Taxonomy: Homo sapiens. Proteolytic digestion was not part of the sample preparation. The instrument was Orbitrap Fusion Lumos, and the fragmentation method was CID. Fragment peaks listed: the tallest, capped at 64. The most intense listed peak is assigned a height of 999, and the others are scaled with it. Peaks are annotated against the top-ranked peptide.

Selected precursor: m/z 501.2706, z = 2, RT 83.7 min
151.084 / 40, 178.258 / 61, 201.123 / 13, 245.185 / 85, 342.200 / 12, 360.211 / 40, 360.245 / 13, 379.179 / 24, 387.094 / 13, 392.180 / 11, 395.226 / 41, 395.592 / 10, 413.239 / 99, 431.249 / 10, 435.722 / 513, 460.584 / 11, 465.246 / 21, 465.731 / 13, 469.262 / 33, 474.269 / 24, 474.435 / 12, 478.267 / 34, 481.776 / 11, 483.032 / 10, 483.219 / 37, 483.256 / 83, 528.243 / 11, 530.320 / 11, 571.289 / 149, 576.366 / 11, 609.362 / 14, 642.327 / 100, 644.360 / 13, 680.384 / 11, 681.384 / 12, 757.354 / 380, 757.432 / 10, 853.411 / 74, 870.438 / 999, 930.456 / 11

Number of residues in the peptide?
A total of 9 residues.

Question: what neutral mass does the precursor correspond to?
1000.527 Da, found by subtracting 1.00728 from the m/z and multiplying the difference by 2.

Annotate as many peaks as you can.
| m/z | ion |
|---|---|
| 245.185 | y2 |
| 342.200 | y3-H2O |
| 360.211 | y3 |
| 413.239 | y4-H2O |
| 431.249 | y4 |
| 530.320 | y5 |
| 571.289 | b5 |
| 642.327 | b6 |
| 644.360 | y6 |
| 757.354 | b7 |
| 853.411 | b8-NH3 |
| 870.438 | b8 |

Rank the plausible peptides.
M[Oxidation]PLNVADLI, firm, 99%

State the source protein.
Eukaryotic initiation factor 4A-I (EIF4A1, P60842), residues 398 to 406.

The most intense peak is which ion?
That's b8 at m/z 870.438, in other words the first 8 residues (MPLNVADL), charge 1+.

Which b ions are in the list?
b5, b6, b7 and b8.